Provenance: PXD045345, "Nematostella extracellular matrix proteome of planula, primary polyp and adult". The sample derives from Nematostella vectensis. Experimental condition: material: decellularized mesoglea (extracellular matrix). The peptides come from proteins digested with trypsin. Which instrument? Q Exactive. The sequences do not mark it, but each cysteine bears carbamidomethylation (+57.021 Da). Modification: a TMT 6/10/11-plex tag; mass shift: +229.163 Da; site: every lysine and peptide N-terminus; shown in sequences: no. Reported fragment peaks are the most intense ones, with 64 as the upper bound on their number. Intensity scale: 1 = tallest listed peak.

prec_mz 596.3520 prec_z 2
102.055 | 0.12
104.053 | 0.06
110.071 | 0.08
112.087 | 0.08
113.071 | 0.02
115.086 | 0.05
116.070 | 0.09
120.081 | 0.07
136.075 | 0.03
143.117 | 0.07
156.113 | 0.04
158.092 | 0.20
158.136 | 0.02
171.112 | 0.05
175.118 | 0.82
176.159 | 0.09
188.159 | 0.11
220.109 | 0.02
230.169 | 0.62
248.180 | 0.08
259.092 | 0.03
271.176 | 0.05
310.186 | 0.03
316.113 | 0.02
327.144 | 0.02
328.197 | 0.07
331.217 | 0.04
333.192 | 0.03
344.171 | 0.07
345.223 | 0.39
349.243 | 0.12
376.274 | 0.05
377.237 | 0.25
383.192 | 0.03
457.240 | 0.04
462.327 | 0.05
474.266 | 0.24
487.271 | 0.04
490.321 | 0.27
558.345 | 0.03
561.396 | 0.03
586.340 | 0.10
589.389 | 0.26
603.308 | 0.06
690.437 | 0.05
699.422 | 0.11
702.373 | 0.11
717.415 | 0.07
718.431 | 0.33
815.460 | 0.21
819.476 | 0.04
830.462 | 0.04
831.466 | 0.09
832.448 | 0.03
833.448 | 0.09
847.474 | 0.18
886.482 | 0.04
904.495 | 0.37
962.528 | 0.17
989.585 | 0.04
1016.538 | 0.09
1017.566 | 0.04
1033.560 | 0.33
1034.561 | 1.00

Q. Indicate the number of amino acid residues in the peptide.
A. 8 residues in total.

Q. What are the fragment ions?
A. {"102.055": "Imm-E", "112.087": "Imm-R-NH3", "120.081": "Imm-F", "143.117": "internal GI-CO", "158.092": "y1-NH3", "171.112": "internal GI", "175.118": "y1", "230.169": "tag ion", "259.092": "internal EE", "271.176": "y2-NH3", "316.113": "internal EEG", "328.197": "y3-NH3", "345.223": "y3", "349.243": "a1", "377.237": "b1", "457.240": "y4-NH3", "462.327": "a2", "474.266": "y4", "490.321": "b2", "561.396": "a3", "589.389": "b3", "603.308": "y5", "690.437": "a4", "702.373": "y6", "718.431": "b4", "815.460": "y7", "819.476": "a5", "847.474": "b5", "886.482": "b6-H2O", "904.495": "b6"}

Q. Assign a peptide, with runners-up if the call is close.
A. FLVEEGIR [0.99]

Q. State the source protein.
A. Nuclear cap-binding protein subunit 1 (NEMVEDRAFT_v1g193215, A7ST09), residues 313 to 320.